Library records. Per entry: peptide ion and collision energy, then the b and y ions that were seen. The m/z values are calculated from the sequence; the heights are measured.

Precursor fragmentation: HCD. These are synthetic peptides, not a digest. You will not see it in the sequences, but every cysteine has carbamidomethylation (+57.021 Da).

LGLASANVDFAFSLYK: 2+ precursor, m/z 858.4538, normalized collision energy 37
1) 147.113 (80%) (y(1)+)
2) 171.113 (100%) (b(2)+)
3) 284.197 (77%) (b(3)+)
4) 310.176 (86%) (y(2)+)
5) 510.292 (81%) (y(4)+)
6) 657.361 (77%) (y(5)+)
7) 728.398 (41%) (y(6)+)
8) 875.466 (65%) (y(7)+)
9) 990.493 (78%) (y(8)+)
10) 1089.562 (24%) (y(9)+)
11) 1203.604 (42%) (y(10)+)
12) 1274.642 (29%) (y(11)+)
13) 1361.674 (30%) (y(12)+)

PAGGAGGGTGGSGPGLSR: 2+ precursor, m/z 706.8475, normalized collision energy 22
1) 169.097 (22%) (b(2)+)
2) 175.119 (15%) (y(1)+)
3) 226.119 (15%) (b(3)+)
4) 262.151 (30%) (y(2)+)
5) 283.140 (21%) (b(4)+)
6) 354.177 (67%) (b(5)+)
7) 411.199 (22%) (b(6)+)
8) 468.220 (15%) (b(7)+)
9) 525.242 (13%) (b(8)+)
10) 529.309 (17%) (y(5)+)
11) 586.331 (23%) (y(6)+)
12) 622.803 (100%) (y(16)++)
13) 626.289 (22%) (b(9)+)
14) 658.321 (40%) (y(17)++)
15) 673.363 (11%) (y(7)+)
16) 683.311 (8%) (b(10)+)
17) 730.384 (21%) (y(8)+)
18) 787.406 (40%) (y(9)+)
19) 827.364 (12%) (b(12)+)
20) 884.386 (6%) (b(13)+)
21) 888.453 (14%) (y(10)+)
22) 945.475 (18%) (y(11)+)
23) 1002.496 (22%) (y(12)+)
24) 1059.518 (54%) (y(13)+)
25) 1130.555 (12%) (y(14)+)
26) 1151.544 (9%) (b(16)+)
27) 1187.576 (7%) (y(15)+)
28) 1238.576 (4%) (b(17)+)
29) 1244.598 (20%) (y(16)+)
30) 1315.635 (5%) (y(17)+)

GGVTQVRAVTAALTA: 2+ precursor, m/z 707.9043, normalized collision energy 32
1) 191.103 (72%) (y(2)+)
2) 214.119 (5%) (b(3)+)
3) 304.187 (7%) (y(3)+)
4) 315.166 (6%) (b(4)+)
5) 485.277 (13%) (b(10)++)
6) 520.796 (28%) (b(11)++)
7) 547.309 (13%) (y(6)+)
8) 556.315 (29%) (b(12)++)
9) 663.380 (14%) (b(14)++)
10) 698.394 (19%) (b(7)+)
11) 769.432 (10%) (b(8)+)
12) 868.500 (20%) (b(9)+)
13) 969.548 (18%) (b(10)+)
14) 972.584 (7%) (y(10)+)
15) 1040.585 (32%) (b(11)+)
16) 1111.622 (100%) (b(12)+)
17) 1224.706 (52%) (b(13)+)

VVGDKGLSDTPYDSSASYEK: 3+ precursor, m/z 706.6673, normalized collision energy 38
1) 147.113 (40%) (y(1)+)
2) 199.144 (48%) (b(2)+)
3) 276.155 (27%) (y(2)+)
4) 371.193 (5%) (b(4)+)
5) 439.219 (46%) (y(3)+)
6) 499.287 (8%) (b(5)+)
7) 526.251 (65%) (y(4)+)
8) 556.309 (8%) (b(6)+)
9) 573.751 (14%) (y(10)++)
10) 597.288 (26%) (y(5)+)
11) 669.393 (21%) (b(7)+)
12) 684.320 (29%) (y(6)+)
13) 771.352 (68%) (y(7)+)
14) 871.452 (24%) (b(9)+)
15) 886.379 (100%) (y(8)+)
16) 972.500 (23%) (b(10)+)
17) 1049.442 (55%) (y(9)+)
18) 1146.495 (52%) (y(10)+)

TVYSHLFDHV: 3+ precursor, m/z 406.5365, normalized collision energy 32
1) 118.086 (27%) (y(1)+)
2) 201.123 (48%) (b(2)+)
3) 255.145 (97%) (y(2)+)
4) 384.195 (100%) (y(6)++)
5) 427.711 (59%) (y(7)++)
6) 509.243 (37%) (y(8)++)
7) 517.241 (75%) (y(4)+)
8) 630.325 (99%) (y(5)+)
9) 767.383 (30%) (y(6)+)
10) 854.416 (28%) (y(7)+)

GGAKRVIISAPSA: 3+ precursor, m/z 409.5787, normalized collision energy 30
1) 115.050 (2%) (b(2)+)
2) 177.087 (22%) (y(2)+)
3) 235.645 (4%) (b(5)++)
4) 274.140 (19%) (y(3)+)
5) 285.180 (4%) (b(6)++)
6) 341.722 (19%) (b(7)++)
7) 398.264 (24%) (b(8)++)
8) 441.780 (27%) (b(9)++)
9) 470.283 (5%) (b(5)+)
10) 477.298 (100%) (b(10)++)
11) 525.825 (16%) (b(11)++)
12) 556.843 (22%) (y(11)++)
13) 569.341 (11%) (b(12)++)
14) 569.352 (11%) (b(6)+)
15) 682.436 (14%) (b(7)+)
16) 795.520 (15%) (b(8)+)
17) 882.552 (12%) (b(9)+)
18) 953.589 (31%) (b(10)+)

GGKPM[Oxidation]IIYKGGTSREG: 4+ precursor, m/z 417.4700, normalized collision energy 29
1) 115.050 (6%) (b(2)+)
2) 181.095 (4%) (y(3)++)
3) 243.145 (3%) (b(3)+)
4) 244.120 (11%) (b(5)++)
5) 275.135 (5%) (y(5)++)
6) 340.198 (5%) (b(4)+)
7) 361.183 (8%) (y(3)+)
8) 396.204 (44%) (y(8)++)
9) 448.215 (12%) (y(4)+)
10) 475.578 (22%) (y(13)+++)
11) 477.736 (57%) (y(9)++)
12) 487.233 (37%) (b(5)+)
13) 518.277 (19%) (y(14)+++)
14) 531.294 (6%) (b(10)++)
15) 534.278 (36%) (y(10)++)
16) 537.284 (24%) (y(15)+++)
17) 549.263 (4%) (y(5)+)
18) 590.820 (16%) (y(11)++)
19) 600.317 (19%) (b(6)+)
20) 606.284 (13%) (y(6)+)
21) 663.306 (100%) (y(7)+)
22) 712.864 (40%) (y(13)++)
23) 791.401 (20%) (y(8)+)
24) 954.464 (10%) (y(9)+)

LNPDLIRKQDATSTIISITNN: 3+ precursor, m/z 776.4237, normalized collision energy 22
1) 133.061 (38%) (y(1)+)
2) 228.134 (25%) (b(2)+)
3) 247.104 (51%) (y(2)+)
4) 348.151 (59%) (y(3)+)
5) 461.235 (7%) (y(4)+)
6) 548.267 (16%) (y(5)+)
7) 553.298 (4%) (b(5)+)
8) 661.352 (12%) (y(6)+)
9) 777.418 (11%) (b(14)++)
10) 833.960 (45%) (b(15)++)
11) 890.502 (100%) (b(16)++)
12) 934.018 (89%) (b(17)++)
13) 962.515 (5%) (y(9)+)
14) 990.560 (89%) (b(18)++)
15) 1041.084 (74%) (b(19)++)
16) 1050.568 (24%) (y(19)++)
17) 1098.105 (29%) (b(20)++)

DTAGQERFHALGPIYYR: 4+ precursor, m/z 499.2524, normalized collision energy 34
1) 175.119 (63%) (y(1)+)
2) 217.082 (29%) (b(2)+)
3) 251.126 (4%) (y(3)++)
4) 338.182 (35%) (y(2)+)
5) 356.195 (27%) (y(5)++)
6) 384.706 (6%) (y(6)++)
7) 464.923 (2%) (y(11)+++)
8) 476.766 (2%) (y(8)++)
9) 501.246 (100%) (y(3)+)
10) 521.739 (25%) (b(9)++)
11) 545.296 (6%) (y(9)++)
12) 550.623 (2%) (y(13)+++)
13) 557.257 (18%) (b(10)++)
14) 569.630 (17%) (y(14)+++)
15) 593.309 (39%) (y(15)+++)
16) 614.330 (32%) (y(4)+)
17) 626.992 (3%) (y(16)+++)
18) 642.310 (38%) (b(12)++)
19) 696.880 (3%) (y(11)++)
20) 711.382 (22%) (y(5)+)
21) 761.402 (4%) (y(12)++)
22) 768.404 (52%) (y(6)+)
23) 825.431 (3%) (y(13)++)
24) 853.942 (6%) (y(14)++)
25) 881.488 (18%) (y(7)+)
26) 905.411 (2%) (b(8)+)
27) 952.525 (8%) (y(8)+)

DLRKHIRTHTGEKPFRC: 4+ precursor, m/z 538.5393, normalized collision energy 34
1) 179.048 (47%) (y(1)+)
2) 229.118 (2%) (b(2)+)
3) 290.139 (41%) (y(4)++)
4) 335.150 (2%) (y(2)+)
5) 354.187 (5%) (y(5)++)
6) 382.232 (1%) (b(6)++)
7) 385.219 (2%) (b(3)+)
8) 386.560 (1%) (b(9)+++)
9) 420.242 (3%) (b(10)+++)
10) 439.250 (5%) (b(11)+++)
11) 447.219 (3%) (y(7)++)
12) 460.283 (1%) (b(7)++)
13) 482.218 (11%) (y(3)+)
14) 497.742 (5%) (y(8)++)
15) 524.962 (31%) (b(13)+++)
16) 557.313 (3%) (b(14)+++)
17) 579.271 (100%) (y(4)+)
18) 589.646 (2%) (y(14)+++)
19) 606.336 (2%) (b(15)+++)
20) 650.373 (2%) (b(5)+)
21) 658.370 (8%) (b(16)+++)
22) 658.371 (8%) (b(11)++)
23) 707.366 (5%) (y(5)+)
24) 722.892 (38%) (b(12)++)
25) 786.940 (12%) (b(13)++)
26) 836.408 (1%) (y(6)+)
27) 893.430 (1%) (y(7)+)

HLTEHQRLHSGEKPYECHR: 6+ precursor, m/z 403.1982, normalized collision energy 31
1) 156.593 (9%) (y(2)++)
2) 175.119 (56%) (y(1)+)
3) 201.089 (4%) (y(4)+++)
4) 236.608 (15%) (y(3)++)
5) 251.150 (79%) (b(2)+)
6) 287.794 (65%) (y(6)+++)
7) 301.491 (6%) (b(7)+++)
8) 309.653 (6%) (b(5)++)
9) 312.178 (31%) (y(2)+)
10) 352.198 (14%) (b(3)+)
11) 382.661 (44%) (y(5)++)
12) 384.872 (24%) (b(9)+++)
13) 413.883 (12%) (b(10)+++)
14) 421.524 (7%) (y(10)+++)
15) 431.187 (100%) (y(6)++)
16) 432.890 (37%) (b(11)+++)
17) 451.733 (20%) (b(7)++)
18) 472.209 (61%) (y(3)+)
19) 475.904 (31%) (b(12)+++)
20) 481.241 (26%) (b(4)+)
21) 495.235 (7%) (y(7)++)
22) 508.275 (10%) (b(8)++)
23) 518.603 (5%) (b(13)+++)
24) 576.805 (14%) (b(9)++)
25) 588.267 (13%) (y(9)++)
26) 601.251 (82%) (y(4)+)
27) 631.783 (9%) (y(10)++)
28) 645.311 (9%) (y(15)+++)
29) 648.831 (6%) (b(11)++)
30) 713.353 (9%) (b(12)++)
31) 764.314 (62%) (y(5)+)
32) 861.367 (25%) (y(6)+)

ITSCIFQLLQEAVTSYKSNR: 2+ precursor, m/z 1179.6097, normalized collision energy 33
1) 175.119 (33%) (y(1)+)
2) 215.139 (8%) (b(2)+)
3) 376.194 (28%) (y(3)+)
4) 462.202 (35%) (b(4)+)
5) 504.289 (12%) (y(4)+)
6) 575.286 (13%) (b(5)+)
7) 667.352 (15%) (y(5)+)
8) 754.384 (40%) (y(6)+)
9) 850.413 (24%) (b(7)+)
10) 855.432 (81%) (y(7)+)
11) 954.500 (43%) (y(8)+)
12) 963.497 (13%) (b(8)+)
13) 1025.537 (61%) (y(9)+)
14) 1154.580 (58%) (y(10)+)
15) 1282.639 (83%) (y(11)+)
16) 1395.723 (100%) (y(12)+)
17) 1508.807 (44%) (y(13)+)
18) 1636.865 (16%) (y(14)+)

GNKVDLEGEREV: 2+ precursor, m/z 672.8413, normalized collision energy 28
1) 172.072 (3%) (b(2)+)
2) 300.167 (12%) (b(3)+)
3) 399.235 (39%) (b(4)+)
4) 403.230 (7%) (y(3)+)
5) 514.262 (14%) (b(5)+)
6) 532.273 (2%) (y(4)+)
7) 549.781 (4%) (b(10)++)
8) 587.309 (36%) (y(10)++)
9) 589.294 (29%) (y(5)+)
10) 614.302 (9%) (b(11)++)
11) 627.346 (8%) (b(6)+)
12) 644.331 (5%) (y(11)++)
13) 718.337 (27%) (y(6)+)
14) 756.389 (7%) (b(7)+)
15) 813.410 (1%) (b(8)+)
16) 831.421 (32%) (y(7)+)
17) 942.453 (2%) (b(9)+)
18) 946.448 (100%) (y(8)+)
19) 1045.516 (68%) (y(9)+)
20) 1173.611 (5%) (y(10)+)